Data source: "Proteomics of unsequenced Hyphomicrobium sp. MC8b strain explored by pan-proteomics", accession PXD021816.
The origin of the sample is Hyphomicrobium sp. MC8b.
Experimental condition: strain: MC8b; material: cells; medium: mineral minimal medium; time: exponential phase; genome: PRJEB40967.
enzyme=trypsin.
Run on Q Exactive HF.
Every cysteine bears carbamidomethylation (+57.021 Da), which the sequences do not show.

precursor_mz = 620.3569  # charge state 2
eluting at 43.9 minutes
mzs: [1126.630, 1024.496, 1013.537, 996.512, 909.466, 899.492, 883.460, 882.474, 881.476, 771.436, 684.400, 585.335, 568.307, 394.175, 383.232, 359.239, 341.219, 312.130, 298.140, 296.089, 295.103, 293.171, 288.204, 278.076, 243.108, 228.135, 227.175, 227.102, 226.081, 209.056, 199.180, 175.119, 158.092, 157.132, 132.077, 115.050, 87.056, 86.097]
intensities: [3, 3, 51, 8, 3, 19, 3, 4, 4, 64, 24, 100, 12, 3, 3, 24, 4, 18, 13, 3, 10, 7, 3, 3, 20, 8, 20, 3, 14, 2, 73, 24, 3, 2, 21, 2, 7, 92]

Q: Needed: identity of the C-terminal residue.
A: Residue: arginine (R).

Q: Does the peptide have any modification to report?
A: Modifications to report: none.

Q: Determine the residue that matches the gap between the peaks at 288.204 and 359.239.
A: The gap comes to 71.035. The residue that fits is alanine (A), residue mass 71.037.

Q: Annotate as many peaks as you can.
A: [(175.119, "y(1) +R"), (288.204, "y(2) +L"), (359.239, "y(3) +A"), (585.335, "y(5) +PE"), (293.171, "y(5)++"), (684.400, "y(6) +V"), (771.436, "y(7) +S"), (899.492, "y(8) +Q"), (1013.537, "y(9) +N"), (1126.630, "y(10) +I"), (227.175, "b(2) +II"), (341.219, "b(3) +N"), (881.476, "b(8)"), (158.092, "y(1)-NH3"), (568.307, "y(5)-NH3"), (882.474, "y(8)-NH3"), (996.512, "y(9)-NH3"), (199.180, "a(2)"), (227.102, "PE internal"), (228.135, "IN internal"), (243.108, "NQ internal"), (298.140, "PEA internal"), (86.097, "L/I immonium"), (87.056, "N immonium")]

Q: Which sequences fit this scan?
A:
  IINQSVPEALR - 0.99

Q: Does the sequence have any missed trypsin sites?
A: There are none.

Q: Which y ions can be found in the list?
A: y1, y2, y3, y5, y6, y7, y8, y9 and y10.